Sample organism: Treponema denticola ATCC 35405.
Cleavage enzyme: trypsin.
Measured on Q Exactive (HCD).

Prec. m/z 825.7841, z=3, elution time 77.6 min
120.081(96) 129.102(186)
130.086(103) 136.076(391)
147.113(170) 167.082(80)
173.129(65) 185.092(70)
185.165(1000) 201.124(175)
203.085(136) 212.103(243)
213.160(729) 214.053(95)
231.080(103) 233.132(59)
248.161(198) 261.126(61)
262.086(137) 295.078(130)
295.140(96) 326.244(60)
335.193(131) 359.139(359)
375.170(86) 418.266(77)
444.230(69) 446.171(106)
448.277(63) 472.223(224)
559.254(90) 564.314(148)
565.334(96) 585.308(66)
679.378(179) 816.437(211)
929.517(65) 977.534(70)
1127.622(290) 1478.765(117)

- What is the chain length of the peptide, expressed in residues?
  22 residues long.

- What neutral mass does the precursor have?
  2474.330 Da, where the mass equals 3 times (m/z − 1.00728).

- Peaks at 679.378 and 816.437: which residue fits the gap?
  The gap equals 137.059 and corresponds to histidine (H), which has a residue mass of 137.059.

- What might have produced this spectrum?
  LVISPNM(ox)LITSYPTLHNFGLTK (high, 99%)

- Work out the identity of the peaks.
    120.081 immonium F
  129.102 y1-H2O
  130.086 y1-NH3
  136.076 immonium Y
  147.113 y1
  167.082 internal-SP-H2O
  185.092 internal-SP
  185.165 a2
  201.124 y4-NH3++
  212.103 internal-PN
  213.160 b2
  233.132 internal-M(ox)L-CO
  248.161 y2
  261.126 internal-M(ox)L
  262.086 internal-NM(ox)
  326.244 b3
  359.139 internal-PNM(ox)
  375.170 internal-NM(ox)L
  418.266 y4
  446.171 internal-SPNM(ox)
  472.223 internal-PNM(ox)L
  564.314 y10++
  565.334 y5
  585.308 internal-PNM(ox)LI
  679.378 y6
  816.437 y7
  929.517 y8
  1127.622 y10
  1478.765 y13

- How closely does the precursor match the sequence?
  Calc. m/z 825.7820, error +2.5 ppm.

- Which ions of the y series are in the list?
  y1, y2, y4, y5, y6, y7, y8, y10 and y13.

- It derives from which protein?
  Pyruvate, phosphate dikinase (TDE_0844, Q73PF5), residues 91 to 112.

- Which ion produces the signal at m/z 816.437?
  What appears at m/z 816.437 is y7, namely the last 7 residues (HNFGLTK), charge 1+.